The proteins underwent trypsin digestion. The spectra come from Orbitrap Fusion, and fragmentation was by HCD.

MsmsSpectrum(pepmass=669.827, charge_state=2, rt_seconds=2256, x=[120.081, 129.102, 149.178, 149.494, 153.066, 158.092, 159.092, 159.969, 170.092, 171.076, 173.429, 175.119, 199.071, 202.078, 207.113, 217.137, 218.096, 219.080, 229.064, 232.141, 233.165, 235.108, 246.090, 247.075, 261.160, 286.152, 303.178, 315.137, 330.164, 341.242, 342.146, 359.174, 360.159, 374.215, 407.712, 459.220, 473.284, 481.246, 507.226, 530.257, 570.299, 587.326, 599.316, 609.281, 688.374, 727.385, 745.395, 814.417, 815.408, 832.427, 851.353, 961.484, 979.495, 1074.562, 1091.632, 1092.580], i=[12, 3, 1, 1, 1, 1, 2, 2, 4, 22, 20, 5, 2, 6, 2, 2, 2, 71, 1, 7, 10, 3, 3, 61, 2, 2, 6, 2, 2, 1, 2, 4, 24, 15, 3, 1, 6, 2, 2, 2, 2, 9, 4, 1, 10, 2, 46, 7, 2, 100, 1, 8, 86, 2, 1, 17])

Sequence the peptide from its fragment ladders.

Precursor m/z = 669.827, charge = 2+, neutral mass = 1337.639 Da.

Series: y; read from: C-terminus; start: water plus a proton (19.018):
y1 175.119: +156.101 = R
y2 232.141: +57.022 = G
y3 303.178: +71.037 = A
y4 374.215: +71.037 = A
y5 473.284: +99.069 = V
y6 587.326: +114.042 = N
y7 688.374: +101.048 = T
y8 745.395: +57.021 = G
y9 832.427: +87.032 = S
y10 979.495: +147.068 = F
y11 1092.580: +113.085 = L/I
From the final y ion to the whole peptide (MH+): 246.07 = a gap, perhaps D + M

Start at 1.007 (a proton) and follow the b series from the N-terminus:
b2 247.075: +246.068 = a gap, perhaps D + M
b3 360.159: +113.084 = L/I
b4 507.226: +147.067 = F

Combined: [246.068]LFSGTNVAAGR. These steps give only the mass of each gap. Read L as L or I.

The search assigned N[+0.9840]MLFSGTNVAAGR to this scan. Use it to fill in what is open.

246.068 = N[+0.9840]M (calculated 246.067)
Total: 1337.640 Da calculated, 1337.639 Da from the precursor.

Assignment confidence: 98%
Identified fragments: y1 175.119 | y2 232.141 | y3 303.178 | y4 374.215 | y5 473.284 | y6 587.326 | y7 688.374 | y8 745.395 | y9 832.427 | y10 979.495 | y11 1092.580 | b2 247.075 | b3 360.159 | b4 507.226 | y1-NH3 158.092 | y3-NH3 286.152 | y6-NH3 570.299 | y8-H2O 727.385 | y9-H2O 814.417 | y9-NH3 815.408 | y9-H2O^2+ 407.712 | y10-H2O 961.484 | y10-H2O^2+ 481.246 | y11-H2O 1074.562 | b2-H2O 229.064 | b3-H2O 342.146 | a2 219.080 | internal FS-CO 207.113 | internal LF-CO 233.165 | internal FS 235.108 | internal LF 261.160 | immonium F 120.081